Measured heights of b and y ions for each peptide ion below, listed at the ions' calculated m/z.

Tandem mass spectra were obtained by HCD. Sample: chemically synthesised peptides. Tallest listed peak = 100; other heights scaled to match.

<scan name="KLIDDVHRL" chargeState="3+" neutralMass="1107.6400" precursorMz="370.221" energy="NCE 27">
<mass_to_charge>132.102 213.135 242.186 262.669 288.203 320.182 355.270 377.696 425.262 434.238 470.297 489.280 490.780 524.330 585.324 639.357 684.393 754.384 867.468</mass_to_charge>
<abundance>1 49 3 66 21 12 5 26 100 47 6 1 29 21 22 25 1 88 12</abundance>
<label>"y1" "y3++" "b2" "y4++" "y2" "y5++" "b3" "y6++" "y3" "y7++" "b4" "b8++" "y8++" "y4" "b5" "y5" "b6" "y6" "y7"</label>
</scan>

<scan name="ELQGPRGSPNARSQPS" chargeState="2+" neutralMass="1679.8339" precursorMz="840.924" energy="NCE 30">
<mass_to_charge>203.103 371.193 632.331 655.832 675.847 739.877 776.403 788.403 825.421 856.427 1000.481</mass_to_charge>
<abundance>92 50 43 11 14 45 100 18 14 18 21</abundance>
<label>"y2" "b3" "b12++" "y13++" "b13++" "b14++" "y15++" "b15++" "b8" "y8" "y10"</label>
</scan>

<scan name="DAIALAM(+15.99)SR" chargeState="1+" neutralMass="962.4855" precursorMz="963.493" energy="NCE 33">
<mass_to_charge>175.119 262.151 300.155 371.193 484.277 555.314 848.466</mass_to_charge>
<abundance>43 29 46 100 35 35 49</abundance>
<label>"y1" "y2" "b3" "b4" "b5" "b6" "y8"</label>
</scan>

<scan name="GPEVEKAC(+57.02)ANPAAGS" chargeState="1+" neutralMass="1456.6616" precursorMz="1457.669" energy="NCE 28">
<mass_to_charge>284.124 383.193 402.198 512.235 640.330 711.367 818.346 871.398 942.435 946.441 1056.478 1075.484 1153.531 1174.552 1224.568 1295.605 1352.626</mass_to_charge>
<abundance>4 6 8 12 11 42 7 18 41 19 100 8 7 5 19 47 22</abundance>
<label>"b3" "b4" "y5" "b5" "b6" "b7" "y9" "b8" "b9" "y10" "b10" "y11" "b11" "y12" "b12" "b13" "b14"</label>
</scan>

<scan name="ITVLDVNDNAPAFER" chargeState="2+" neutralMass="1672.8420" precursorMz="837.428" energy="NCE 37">
<mass_to_charge>175.119 215.139 304.162 314.207 427.292 451.230 522.267 542.318 619.320 690.357 804.400 919.427 1033.470 1132.538 1247.565 1360.649 1459.718 1560.765</mass_to_charge>
<abundance>43 45 12 18 2 11 7 7 90 33 100 33 85 55 73 39 11 3</abundance>
<label>"y1" "b2" "y2" "b3" "b4" "y3" "y4" "b5" "y5" "y6" "y7" "y8" "y9" "y10" "y11" "y12" "y13" "y14"</label>
</scan>